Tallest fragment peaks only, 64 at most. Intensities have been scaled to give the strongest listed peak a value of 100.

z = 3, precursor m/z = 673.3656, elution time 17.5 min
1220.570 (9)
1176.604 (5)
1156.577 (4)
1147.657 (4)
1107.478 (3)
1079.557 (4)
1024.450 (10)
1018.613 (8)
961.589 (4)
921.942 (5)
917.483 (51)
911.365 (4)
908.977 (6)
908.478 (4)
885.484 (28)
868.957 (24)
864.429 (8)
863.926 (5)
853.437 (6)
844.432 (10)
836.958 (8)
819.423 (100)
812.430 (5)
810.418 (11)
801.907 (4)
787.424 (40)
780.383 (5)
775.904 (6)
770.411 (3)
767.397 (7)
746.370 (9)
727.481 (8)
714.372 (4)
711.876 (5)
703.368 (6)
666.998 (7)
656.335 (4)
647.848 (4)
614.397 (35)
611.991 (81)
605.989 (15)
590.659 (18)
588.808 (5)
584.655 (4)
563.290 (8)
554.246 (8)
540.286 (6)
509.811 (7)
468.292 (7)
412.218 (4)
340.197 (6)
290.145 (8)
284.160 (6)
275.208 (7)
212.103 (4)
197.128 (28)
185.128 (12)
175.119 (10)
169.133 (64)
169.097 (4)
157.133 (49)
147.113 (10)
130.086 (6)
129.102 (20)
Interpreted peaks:
y1 147.11
y2 275.21
y5 614.40
y6 727.48
y8 961.59
y9 1018.61
y9^2 509.81
y10 1147.66
y11^2 647.85
y12^2 711.88
y13^2 775.90
y14^2 819.42
y15^2 868.96
y16^2 917.48
y16^3 611.99
b2 185.13
y1-18 129.10
y1-17 130.09
y12-17^2 703.37
y13-17^2 767.40
y14-64^2 787.42
y14-18^2 810.42
y15-64^2 836.96
y16-64^2 885.48
y16-18^2 908.48
y16-17^2 908.98
b16-17^2 863.93
a2 157.13
PV-28 internal 169.13
PV internal 197.13
PN internal 212.10
PVS internal 284.16
PNK internal 340.20
PVSQ internal 412.22
PNKK internal 468.29
b16-17^2 iso1 864.43
Leading candidate: AIPVSQQM[Oxidation]EGPHLPNKKK
Certainty: very high, 99%
Lower-ranked matches: none
PTMs: oxidation on M8; Calculated monoisotopic mass: 2017.0779 Da; Explained intensity: 79%; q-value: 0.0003; Taxon: Homo sapiens; Neutral mass: 2017.075 Da

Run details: The sample derives from Homo sapiens. Conditions of this sample: material: right atrium biopsy; clinical group: mitral valve regurgitation; fraction: 2. Cleavage enzyme: trypsin. Setup: Q Exactive, HCD.